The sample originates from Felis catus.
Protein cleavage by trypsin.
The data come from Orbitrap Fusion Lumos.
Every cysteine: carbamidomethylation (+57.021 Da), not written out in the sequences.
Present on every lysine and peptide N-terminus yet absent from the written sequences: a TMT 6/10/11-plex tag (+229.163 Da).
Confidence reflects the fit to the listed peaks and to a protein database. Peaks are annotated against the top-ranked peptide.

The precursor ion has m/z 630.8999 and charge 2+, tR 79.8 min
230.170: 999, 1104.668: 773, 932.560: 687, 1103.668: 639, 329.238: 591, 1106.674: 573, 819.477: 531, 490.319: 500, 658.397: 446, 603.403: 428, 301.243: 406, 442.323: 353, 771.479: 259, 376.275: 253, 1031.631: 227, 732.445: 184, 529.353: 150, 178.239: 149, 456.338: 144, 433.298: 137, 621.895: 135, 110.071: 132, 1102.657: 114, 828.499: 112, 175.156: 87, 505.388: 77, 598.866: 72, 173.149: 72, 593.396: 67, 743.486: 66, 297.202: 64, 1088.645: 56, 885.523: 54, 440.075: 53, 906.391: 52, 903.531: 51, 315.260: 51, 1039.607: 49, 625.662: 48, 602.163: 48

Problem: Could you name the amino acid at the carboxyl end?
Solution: K = lysine.

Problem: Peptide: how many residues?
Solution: Its length is 8 residues.

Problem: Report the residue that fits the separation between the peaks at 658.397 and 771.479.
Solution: Difference 113.082, in line with leucine or isoleucine (L/I) (residue mass 113.084).

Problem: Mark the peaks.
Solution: 376.275 y1, 433.298 y2, 490.319 y3, 603.403 y4, 732.445 y5, 819.477 y6, 932.560 y7, 329.238 b1, 442.323 b2, 529.353 b3, 658.397 b4, 771.479 b5, 828.499 b6, 885.523 b7, 301.243 a1, 743.486 a5, 621.895 p-H2O++, 230.170 cleaved tag

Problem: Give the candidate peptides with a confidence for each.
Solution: VLSELGGK
Posterior probability: 0.99
Alternatives: -

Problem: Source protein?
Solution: isoleucine--tRNA ligase (IARS2, A0ABI7W322), residues 164 to 171.

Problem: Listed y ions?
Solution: y1, y2, y3, y4, y5, y6 and y7.